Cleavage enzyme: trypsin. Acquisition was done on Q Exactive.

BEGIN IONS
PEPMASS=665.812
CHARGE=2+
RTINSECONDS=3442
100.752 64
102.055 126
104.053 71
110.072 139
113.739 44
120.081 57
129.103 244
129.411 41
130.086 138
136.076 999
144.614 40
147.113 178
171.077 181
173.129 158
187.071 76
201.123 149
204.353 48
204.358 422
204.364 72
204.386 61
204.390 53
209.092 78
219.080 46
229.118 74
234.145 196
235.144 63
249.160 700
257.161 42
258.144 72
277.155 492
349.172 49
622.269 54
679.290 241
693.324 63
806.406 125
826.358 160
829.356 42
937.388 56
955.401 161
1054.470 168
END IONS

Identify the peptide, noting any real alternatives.
IYVEFGSADDSK
Estimated confidence: confident

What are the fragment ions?
136.076 = imm(Y); 249.160 = a2+; 277.155 = b2+; 129.103 = y1-H2O+; 679.290 = y7+; 234.145 = y2+; 147.113 = y1+; 1054.470 = y10+; 955.401 = y9+; 826.358 = y8+; 201.123 = int VE-CO; 130.086 = y1-NH3+; 102.055 = imm(E); 187.071 = int AD; 229.118 = int VE; 120.081 = imm(F); 937.388 = y9-H2O+; 622.269 = y6+; 349.172 = y3+

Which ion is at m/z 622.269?
The peak at m/z 622.269 belongs to y6+, i.e. the last 6 residues (SADDSK), charge 1+.

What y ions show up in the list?
y1, y2, y3, y6, y7, y8, y9 and y10.

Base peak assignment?
The peak at m/z 136.076 belongs to imm(Y), i.e. the immonium ion of tyrosine.

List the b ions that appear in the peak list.
b2.